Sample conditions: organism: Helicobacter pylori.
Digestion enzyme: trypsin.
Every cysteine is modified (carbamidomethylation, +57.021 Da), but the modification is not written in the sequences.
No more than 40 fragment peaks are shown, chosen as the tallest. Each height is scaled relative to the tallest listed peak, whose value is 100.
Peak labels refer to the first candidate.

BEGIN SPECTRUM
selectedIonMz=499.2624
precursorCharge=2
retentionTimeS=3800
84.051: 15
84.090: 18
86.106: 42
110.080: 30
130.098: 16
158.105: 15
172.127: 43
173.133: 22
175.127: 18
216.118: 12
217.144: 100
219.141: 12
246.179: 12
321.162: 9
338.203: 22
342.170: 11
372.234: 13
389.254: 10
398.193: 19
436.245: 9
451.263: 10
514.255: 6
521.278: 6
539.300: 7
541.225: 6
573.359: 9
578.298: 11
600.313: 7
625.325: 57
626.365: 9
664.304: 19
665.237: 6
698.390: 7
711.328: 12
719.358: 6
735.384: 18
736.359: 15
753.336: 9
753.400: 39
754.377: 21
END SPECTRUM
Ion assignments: {"451.263": "y3", "625.325": "y5", "753.400": "y6", "321.162": "y2-NH3", "521.278": "y4-NH3", "735.384": "y6-H2O", "736.359": "y6-NH3"}
Rank 1: MIQSSLYR
Confidence: fairly confident
PTMs: none | Molecular formula: C43H72N12O13S | Calculated monoisotopic mass: 996.5063 Da | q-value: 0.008 | Protein: Transcription-repair-coupling factor (mfd, O26066) | Order not shown by the fragments: M1-I2, L6-R8